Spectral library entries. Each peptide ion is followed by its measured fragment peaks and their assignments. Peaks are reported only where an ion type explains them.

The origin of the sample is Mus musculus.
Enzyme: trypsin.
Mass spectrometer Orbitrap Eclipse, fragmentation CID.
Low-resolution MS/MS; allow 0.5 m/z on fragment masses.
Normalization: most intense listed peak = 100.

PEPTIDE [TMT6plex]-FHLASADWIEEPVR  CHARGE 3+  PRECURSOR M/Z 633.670
371.31 / 26 y3
486.53 / 100 b7²⁺
500.29 / 29 y4
514.27 / 24 b2
579.24 / 52 b8²⁺
592.30 / 22 y10-H2O²⁺
700.58 / 56 b10²⁺
742.27 / 31 y6
813.39 / 26 b12²⁺
P(correct): 99%